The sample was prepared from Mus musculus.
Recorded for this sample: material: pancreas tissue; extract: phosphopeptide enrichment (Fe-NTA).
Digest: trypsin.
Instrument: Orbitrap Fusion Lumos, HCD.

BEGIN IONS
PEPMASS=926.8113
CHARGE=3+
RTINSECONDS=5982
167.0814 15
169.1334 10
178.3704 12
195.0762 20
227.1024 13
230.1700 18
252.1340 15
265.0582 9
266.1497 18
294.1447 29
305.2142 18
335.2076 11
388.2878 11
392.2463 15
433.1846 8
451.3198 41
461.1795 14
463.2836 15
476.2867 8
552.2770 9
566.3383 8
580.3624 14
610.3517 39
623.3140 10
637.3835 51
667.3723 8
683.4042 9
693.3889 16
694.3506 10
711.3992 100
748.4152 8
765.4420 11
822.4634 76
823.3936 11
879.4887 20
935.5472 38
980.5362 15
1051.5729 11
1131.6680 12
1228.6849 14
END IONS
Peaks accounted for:
mz,ion
451.3198,y1 +K[TMTpro]
580.3624,y2 +E
637.3835,y3 +G
765.4420,y4 +Q
822.4634,y5 +G
935.5472,y6 +L
1131.6680,y8 +PV
566.3383,y8^2+
392.2463,b1 +[TMTpro]-S
463.2836,b2 +A
610.3517,b3 +F
711.3992,b4 +T
879.4887,b6 +PA
980.5362,b7 +T
1051.5729,b8 +A
748.4152,y4-NH3
693.3889,b4-H2O
683.4042,a4
265.0582,S[Phospho]P internal
305.2142,whole tag
Match: [TMTpro]-SAFTPATATGSS[Phospho]PSPVLGQGEK[TMTpro]
Certainty: toss-up, 45%
Competing matches: [TMTpro]-SAFTPATATGSSPS[Phospho]PVLGQGEK[TMTpro] [long shot, 35%]; [TMTpro]-SAFTPATATGS[Phospho]SPSPVLGQGEK[TMTpro] [long shot, 10%]; [TMTpro]-SAFTPATAT[Phospho]GSSPSPVLGQGEK[TMTpro] [long shot, 5%]
Measured neutral mass: 2777.412 Da